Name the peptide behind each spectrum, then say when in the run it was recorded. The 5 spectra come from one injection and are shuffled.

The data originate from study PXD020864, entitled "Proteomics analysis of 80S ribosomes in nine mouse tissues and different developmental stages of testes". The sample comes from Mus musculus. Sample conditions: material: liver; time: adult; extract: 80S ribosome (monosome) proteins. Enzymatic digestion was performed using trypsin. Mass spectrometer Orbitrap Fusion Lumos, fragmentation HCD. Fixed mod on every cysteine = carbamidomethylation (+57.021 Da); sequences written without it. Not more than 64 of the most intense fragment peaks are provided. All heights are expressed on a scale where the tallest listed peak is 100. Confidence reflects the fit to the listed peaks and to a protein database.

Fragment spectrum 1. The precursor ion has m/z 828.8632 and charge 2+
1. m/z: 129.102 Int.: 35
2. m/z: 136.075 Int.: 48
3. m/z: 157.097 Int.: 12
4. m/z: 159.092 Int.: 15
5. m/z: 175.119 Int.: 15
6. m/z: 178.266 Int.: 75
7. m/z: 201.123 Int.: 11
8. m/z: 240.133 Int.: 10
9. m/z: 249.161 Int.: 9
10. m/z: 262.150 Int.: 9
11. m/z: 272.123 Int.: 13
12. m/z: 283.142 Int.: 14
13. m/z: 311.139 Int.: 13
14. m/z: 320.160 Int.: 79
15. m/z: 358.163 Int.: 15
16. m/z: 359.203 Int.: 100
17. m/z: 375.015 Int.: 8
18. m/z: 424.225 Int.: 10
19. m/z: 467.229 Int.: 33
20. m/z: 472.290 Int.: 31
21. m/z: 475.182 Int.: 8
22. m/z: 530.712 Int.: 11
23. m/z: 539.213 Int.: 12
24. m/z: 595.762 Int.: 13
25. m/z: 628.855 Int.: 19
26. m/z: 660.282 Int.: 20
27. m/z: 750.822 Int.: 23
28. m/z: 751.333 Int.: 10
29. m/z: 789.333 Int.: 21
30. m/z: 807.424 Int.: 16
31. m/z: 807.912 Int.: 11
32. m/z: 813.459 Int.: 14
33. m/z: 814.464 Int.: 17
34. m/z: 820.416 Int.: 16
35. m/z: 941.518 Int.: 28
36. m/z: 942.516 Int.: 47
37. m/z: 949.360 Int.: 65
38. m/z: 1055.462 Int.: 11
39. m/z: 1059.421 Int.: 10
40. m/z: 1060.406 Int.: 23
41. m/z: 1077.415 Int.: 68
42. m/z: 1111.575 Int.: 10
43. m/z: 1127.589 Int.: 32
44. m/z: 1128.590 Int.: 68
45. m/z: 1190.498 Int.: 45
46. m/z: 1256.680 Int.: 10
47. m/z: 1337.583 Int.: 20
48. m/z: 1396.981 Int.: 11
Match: [+43.0058]-LYFLQCETCHSR
Chance of being right: 0.85
Other candidates: n/a
Labelled peaks: a1 = 129.102 | imm Y = 136.075 | b1 = 157.097 | y1 = 175.119 | y2 = 262.150 | int. YF-CO = 283.142 | int. YF = 311.139 | b2 = 320.160 | int. YFL = 424.225 | b3 = 467.229 | y7(2+) = 475.182 | y8(2+) = 539.213 | y9(2+) = 595.762 | y5 = 660.282 | y11(2+) = 750.822 | y6 = 789.333 | y7 = 949.360 | y8-H2O = 1059.421 | y8-NH3 = 1060.406 | y8 = 1077.415 | y9 = 1190.498 | y10 = 1337.583
Eluted at 71.5 min

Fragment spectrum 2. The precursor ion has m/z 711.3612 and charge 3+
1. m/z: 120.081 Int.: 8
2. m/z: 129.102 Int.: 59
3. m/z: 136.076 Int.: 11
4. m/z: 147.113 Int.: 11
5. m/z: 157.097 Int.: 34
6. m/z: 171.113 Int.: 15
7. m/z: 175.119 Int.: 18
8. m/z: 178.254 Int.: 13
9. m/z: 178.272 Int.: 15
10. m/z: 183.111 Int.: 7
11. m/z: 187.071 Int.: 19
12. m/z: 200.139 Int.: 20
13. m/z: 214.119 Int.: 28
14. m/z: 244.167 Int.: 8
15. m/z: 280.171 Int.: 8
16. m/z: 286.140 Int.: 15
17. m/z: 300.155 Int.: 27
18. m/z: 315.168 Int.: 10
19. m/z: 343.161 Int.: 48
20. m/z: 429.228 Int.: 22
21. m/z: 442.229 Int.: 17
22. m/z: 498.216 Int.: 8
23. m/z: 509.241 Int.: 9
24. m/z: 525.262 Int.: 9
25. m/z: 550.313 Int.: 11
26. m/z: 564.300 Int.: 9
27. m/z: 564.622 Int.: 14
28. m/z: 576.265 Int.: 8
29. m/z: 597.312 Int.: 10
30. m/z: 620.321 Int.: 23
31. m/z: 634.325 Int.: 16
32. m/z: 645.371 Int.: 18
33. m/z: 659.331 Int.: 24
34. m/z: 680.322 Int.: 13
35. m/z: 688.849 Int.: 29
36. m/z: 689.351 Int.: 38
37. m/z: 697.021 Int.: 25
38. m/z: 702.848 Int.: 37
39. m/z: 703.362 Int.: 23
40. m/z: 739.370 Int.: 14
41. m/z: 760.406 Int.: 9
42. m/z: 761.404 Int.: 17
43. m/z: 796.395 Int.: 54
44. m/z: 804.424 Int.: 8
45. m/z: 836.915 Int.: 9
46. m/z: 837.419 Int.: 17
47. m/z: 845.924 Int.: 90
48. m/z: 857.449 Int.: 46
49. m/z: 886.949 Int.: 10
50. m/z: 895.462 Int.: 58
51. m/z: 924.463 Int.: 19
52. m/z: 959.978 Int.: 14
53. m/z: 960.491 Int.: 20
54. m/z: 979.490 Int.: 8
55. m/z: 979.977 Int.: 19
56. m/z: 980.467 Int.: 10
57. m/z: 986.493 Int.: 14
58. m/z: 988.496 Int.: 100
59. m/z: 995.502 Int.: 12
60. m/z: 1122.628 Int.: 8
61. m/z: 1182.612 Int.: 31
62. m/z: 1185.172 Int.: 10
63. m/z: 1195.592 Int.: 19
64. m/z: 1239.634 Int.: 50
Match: [+43.0058]-LGEVVNTHGPVEPDKDNIR
Chance of being right: 0.85
Other candidates: n/a
Labelled peaks: a1 = 129.102 | b1 = 157.097 | y1 = 175.119 | int. GE = 187.071 | b2 = 214.119 | int. GEV = 286.140 | a3 = 315.168 | b3 = 343.161 | y7(2+) = 429.228 | b4 = 442.229 | y16(3+) = 597.312 | y11(2+) = 620.321 | y5 = 645.371 | y18(3+) = 659.331 | y12(2+) = 688.849 | y12(2+)+i = 689.351 | y13(2+) = 739.370 | y14(2+) = 796.395 | y15-NH3(2+) = 837.419 | y15(2+) = 845.924 | y7 = 857.449 | y16-NH3(2+) = 886.949 | y16(2+) = 895.462 | y17(2+) = 959.978 | b18(2+) = 979.490 | y18-NH3(2+) = 979.977 | y8 = 986.493 | y18(2+) = 988.496 | y10 = 1182.612 | y11 = 1239.634
Eluted at 54.1 min

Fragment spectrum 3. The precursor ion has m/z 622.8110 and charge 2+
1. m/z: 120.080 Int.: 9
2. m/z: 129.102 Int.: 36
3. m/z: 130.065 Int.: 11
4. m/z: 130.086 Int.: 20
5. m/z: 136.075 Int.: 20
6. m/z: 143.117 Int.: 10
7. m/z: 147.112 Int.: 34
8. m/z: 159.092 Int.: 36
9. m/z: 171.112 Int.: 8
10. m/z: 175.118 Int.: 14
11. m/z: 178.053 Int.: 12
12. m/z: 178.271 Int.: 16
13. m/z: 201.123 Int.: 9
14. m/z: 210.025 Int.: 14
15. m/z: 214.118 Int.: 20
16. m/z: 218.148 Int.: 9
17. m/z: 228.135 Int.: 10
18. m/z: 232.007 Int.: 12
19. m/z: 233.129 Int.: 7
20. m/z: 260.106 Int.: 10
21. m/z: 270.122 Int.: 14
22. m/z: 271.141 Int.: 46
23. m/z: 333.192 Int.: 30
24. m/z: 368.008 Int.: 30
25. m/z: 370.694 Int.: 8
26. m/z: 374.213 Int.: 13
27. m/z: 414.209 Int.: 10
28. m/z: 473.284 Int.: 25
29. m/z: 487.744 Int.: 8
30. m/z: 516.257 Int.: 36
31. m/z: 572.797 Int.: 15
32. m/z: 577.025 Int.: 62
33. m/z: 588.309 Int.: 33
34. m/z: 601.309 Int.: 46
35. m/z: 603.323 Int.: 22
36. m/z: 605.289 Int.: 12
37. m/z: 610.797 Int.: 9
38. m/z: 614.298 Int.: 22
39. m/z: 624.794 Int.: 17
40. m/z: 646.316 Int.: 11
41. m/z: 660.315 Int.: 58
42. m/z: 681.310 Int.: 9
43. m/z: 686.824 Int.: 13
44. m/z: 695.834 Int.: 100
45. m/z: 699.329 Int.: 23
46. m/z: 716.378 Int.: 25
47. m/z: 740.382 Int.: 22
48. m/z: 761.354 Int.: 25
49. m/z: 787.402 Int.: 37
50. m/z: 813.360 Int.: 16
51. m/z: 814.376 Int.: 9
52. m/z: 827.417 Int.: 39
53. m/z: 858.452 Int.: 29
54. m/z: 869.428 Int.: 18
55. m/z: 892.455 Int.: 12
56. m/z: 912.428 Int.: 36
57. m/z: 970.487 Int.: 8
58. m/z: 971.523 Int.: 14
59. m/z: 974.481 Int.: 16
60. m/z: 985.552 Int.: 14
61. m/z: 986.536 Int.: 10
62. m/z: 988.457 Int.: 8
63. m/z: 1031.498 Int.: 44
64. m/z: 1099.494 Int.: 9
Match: [+43.0058]-GIGFSHGNVWK
Chance of being right: 0.85
Other candidates: n/a
Labelled peaks: imm F = 120.080 | y1-H2O = 129.102 | y1-NH3 = 130.086 | y1 = 147.112 | imm W = 159.092 | b2 = 214.118 | b3 = 271.141 | y2 = 333.192 | y6(2+) = 370.694 | y7(2+) = 414.209 | y8(2+) = 487.744 | y9(2+) = 516.257 | y10(2+) = 572.797 | y5 = 603.323 | prec-NH3(2+) = 614.298 | b7-H2O = 681.310 | b7 = 699.329 | y6 = 740.382 | b8 = 813.360 | y7 = 827.417 | b9 = 912.428 | y8 = 974.481 | y9 = 1031.498
Eluted at 56.3 min

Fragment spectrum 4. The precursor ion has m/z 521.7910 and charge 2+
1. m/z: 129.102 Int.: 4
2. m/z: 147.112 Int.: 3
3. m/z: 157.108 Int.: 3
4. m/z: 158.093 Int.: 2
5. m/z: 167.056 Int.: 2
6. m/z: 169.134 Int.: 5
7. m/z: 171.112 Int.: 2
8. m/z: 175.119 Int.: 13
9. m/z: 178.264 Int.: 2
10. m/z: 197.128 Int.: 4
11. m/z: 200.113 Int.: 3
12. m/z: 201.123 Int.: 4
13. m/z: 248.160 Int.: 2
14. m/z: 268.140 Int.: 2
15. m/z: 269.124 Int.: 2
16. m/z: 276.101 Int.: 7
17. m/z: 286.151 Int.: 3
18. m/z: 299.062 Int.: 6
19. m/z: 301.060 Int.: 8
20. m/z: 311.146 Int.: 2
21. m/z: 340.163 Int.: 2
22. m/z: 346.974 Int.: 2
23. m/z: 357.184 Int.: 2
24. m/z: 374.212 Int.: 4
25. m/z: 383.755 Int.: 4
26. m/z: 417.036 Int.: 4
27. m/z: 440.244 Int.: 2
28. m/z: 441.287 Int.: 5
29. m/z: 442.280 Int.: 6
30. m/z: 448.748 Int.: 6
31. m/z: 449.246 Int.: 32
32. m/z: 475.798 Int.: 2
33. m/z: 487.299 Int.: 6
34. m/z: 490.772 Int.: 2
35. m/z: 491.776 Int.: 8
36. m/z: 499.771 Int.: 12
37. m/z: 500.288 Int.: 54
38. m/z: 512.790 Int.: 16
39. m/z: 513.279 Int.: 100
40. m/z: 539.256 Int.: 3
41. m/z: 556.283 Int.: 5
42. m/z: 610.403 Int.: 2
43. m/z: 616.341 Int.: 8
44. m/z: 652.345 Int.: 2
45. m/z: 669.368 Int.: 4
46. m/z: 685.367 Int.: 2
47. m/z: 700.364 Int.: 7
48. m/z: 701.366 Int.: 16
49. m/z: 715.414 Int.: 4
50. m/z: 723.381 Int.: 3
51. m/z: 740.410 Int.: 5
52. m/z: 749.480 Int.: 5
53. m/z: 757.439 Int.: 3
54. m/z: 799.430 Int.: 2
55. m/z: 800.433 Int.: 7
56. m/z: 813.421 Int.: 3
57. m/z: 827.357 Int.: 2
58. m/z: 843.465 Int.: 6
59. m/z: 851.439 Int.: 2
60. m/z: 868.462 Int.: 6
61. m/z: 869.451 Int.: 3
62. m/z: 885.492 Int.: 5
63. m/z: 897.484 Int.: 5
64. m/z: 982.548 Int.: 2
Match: [+43.0058]-RQVEIAQR
Chance of being right: 0.85
Other candidates: n/a
Labelled peaks: y1-H2O = 157.108 | y1-NH3 = 158.093 | y1 = 175.119 | b1 = 200.113 | y2-NH3 = 286.151 | b2-NH3 = 311.146 | y3-NH3 = 357.184 | y3 = 374.212 | y4 = 487.299 | prec-H2O(2+) = 512.790 | prec-NH3(2+) = 513.279 | b4-NH3 = 539.256 | b4 = 556.283 | y5 = 616.341 | b5-NH3 = 652.345 | b5 = 669.368 | y6 = 715.414 | b6-NH3 = 723.381 | b6 = 740.410 | y7 = 843.465 | b7-NH3 = 851.439 | b7 = 868.462
Eluted at 18.1 min

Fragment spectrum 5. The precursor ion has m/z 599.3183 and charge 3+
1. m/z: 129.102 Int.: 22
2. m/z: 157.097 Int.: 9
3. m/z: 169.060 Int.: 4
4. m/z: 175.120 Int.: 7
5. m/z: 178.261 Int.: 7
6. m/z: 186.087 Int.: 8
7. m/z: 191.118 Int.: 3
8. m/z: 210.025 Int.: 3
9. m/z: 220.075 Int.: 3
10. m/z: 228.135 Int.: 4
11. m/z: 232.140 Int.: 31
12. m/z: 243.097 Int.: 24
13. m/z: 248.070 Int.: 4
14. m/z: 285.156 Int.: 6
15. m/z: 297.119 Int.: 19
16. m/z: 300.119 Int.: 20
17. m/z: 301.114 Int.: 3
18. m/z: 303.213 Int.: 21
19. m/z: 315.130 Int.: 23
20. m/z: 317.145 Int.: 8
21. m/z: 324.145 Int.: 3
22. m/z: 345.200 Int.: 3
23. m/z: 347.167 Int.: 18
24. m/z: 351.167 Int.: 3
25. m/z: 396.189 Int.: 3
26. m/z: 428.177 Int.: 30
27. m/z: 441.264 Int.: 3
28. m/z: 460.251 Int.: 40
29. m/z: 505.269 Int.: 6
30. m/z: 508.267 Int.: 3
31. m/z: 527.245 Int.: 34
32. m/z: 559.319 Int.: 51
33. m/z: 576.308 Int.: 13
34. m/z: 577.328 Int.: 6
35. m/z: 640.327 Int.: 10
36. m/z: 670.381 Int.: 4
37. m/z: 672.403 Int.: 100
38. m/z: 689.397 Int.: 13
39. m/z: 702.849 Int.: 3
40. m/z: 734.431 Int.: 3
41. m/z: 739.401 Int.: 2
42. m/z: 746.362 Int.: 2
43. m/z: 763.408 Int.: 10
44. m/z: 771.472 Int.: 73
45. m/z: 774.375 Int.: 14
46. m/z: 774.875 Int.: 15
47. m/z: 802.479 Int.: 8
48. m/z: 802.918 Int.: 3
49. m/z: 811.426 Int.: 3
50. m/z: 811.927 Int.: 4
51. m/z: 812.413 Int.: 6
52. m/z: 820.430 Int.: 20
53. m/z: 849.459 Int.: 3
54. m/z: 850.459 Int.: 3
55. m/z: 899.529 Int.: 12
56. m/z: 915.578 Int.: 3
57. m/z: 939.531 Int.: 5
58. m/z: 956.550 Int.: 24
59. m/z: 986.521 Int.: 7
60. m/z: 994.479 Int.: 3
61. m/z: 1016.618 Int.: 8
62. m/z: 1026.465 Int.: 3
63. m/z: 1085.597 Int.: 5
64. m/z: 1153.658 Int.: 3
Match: [+43.0058]-INGEWHTIILASDKR
Chance of being right: 0.90
Other candidates: n/a
Labelled peaks: a1 = 129.102 | b1 = 157.097 | y1 = 175.120 | int. NGE = 301.114 | y2 = 303.213 | y6(2+) = 345.200 | y4 = 505.269 | y5 = 576.308 | y10(2+) = 577.328 | y11(2+) = 670.381 | y6 = 689.397 | y13(2+) = 763.408 | y7 = 802.479 | b14-NH3(2+) = 802.918 | b14(2+) = 811.426 | y14-NH3(2+) = 811.927 | y14(2+) = 820.430 | y8 = 915.578 | b8 = 994.479 | y9 = 1016.618 | y10 = 1153.658
Eluted at 66.6 min